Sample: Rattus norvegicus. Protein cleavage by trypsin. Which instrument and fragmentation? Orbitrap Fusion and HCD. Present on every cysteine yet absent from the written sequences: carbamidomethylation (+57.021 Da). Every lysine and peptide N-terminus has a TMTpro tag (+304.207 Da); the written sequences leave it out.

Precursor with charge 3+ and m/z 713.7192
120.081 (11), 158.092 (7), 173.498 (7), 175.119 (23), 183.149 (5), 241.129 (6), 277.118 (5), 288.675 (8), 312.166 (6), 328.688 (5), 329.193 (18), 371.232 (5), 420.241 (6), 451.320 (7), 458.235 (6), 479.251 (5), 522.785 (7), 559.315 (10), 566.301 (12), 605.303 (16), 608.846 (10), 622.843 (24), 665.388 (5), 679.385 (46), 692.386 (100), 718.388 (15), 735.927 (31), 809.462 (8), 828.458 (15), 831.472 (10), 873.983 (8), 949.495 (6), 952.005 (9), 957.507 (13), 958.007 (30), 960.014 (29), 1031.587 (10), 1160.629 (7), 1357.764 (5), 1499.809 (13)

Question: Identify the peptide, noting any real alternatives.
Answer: DRPIEESLLLFEAM(ox)R (prob. 99%)

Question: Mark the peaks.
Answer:
- 120.081: immonium F
- 158.092: y1-NH3
- 175.119: y1
- 288.675: b2(2+)
- 328.688: b3-NH3(2+)
- 329.193: y3-CH4SO
- 420.241: b1
- 458.235: y4-CH4SO
- 522.785: b6(2+)
- 559.315: b2-NH3
- 566.301: b7(2+)
- 605.303: y5-CH4SO
- 622.843: b8(2+)
- 679.385: b9(2+)
- 692.386: precursor-CH4SO(3+)
- 718.388: y6-CH4SO
- 735.927: b10(2+)
- 809.462: b11(2+)
- 831.472: y7-CH4SO
- 873.983: b12(2+)
- 1031.587: y9-CH4SO
- 1160.629: y10-CH4SO
- 1357.764: b9
- 1499.809: y13-CH4SO

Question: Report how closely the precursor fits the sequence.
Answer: Error -0.4 ppm vs. calculated m/z 713.7195.

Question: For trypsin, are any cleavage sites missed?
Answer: There are none.

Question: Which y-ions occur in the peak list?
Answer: y1.

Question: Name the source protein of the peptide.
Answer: Glutamine--tRNA ligase (Qars1, Q66H61), residues 377 to 391; the same sequence is also encoded elsewhere (other genes: 1).